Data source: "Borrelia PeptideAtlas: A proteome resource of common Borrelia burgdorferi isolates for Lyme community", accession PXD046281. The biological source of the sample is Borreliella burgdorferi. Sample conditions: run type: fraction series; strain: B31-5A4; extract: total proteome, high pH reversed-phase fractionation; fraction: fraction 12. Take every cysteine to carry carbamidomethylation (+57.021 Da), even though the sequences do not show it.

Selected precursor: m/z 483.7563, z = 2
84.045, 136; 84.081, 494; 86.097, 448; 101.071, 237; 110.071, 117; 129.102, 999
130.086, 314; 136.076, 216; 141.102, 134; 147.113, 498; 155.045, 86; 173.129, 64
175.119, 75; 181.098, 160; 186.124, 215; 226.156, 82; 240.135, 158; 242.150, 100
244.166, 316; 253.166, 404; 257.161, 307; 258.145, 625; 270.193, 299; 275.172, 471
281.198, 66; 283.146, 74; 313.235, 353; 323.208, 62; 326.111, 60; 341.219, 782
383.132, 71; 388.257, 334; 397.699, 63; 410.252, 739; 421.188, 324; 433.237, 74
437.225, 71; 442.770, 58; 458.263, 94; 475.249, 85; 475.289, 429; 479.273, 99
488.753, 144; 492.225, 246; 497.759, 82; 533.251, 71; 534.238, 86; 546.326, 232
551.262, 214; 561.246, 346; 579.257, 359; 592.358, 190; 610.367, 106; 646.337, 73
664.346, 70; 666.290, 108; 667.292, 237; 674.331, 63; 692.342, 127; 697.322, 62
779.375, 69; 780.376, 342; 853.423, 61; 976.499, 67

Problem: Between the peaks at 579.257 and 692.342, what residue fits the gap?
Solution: The observed gap, 113.085, agrees with the residue mass of leucine or isoleucine (L/I), 113.084.

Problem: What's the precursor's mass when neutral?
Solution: Taking the proton mass 1.00728 off the m/z and then multiplying by 2 gives 965.498 Da.

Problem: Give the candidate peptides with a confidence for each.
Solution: (-18.01)-EKDHSLQK (prob. 99%)

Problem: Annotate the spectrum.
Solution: 84.045 = a1, 84.081 = immonium K-NH3, 86.097 = immonium L/I, 101.071 = immonium Q, 110.071 = immonium H, 129.102 = y1-H2O, 130.086 = y1-NH3, 147.113 = y1, 240.135 = b2, 257.161 = y2-H2O, 258.145 = y2-NH3, 275.172 = y2, 388.257 = y3, 458.263 = y4-NH3, 475.289 = y4, 492.225 = b4, 551.262 = a5, 561.246 = b5-H2O, 579.257 = b5, 664.346 = a6, 674.331 = b6-H2O, 692.342 = b6

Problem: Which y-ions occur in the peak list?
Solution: y1, y2, y3 and y4.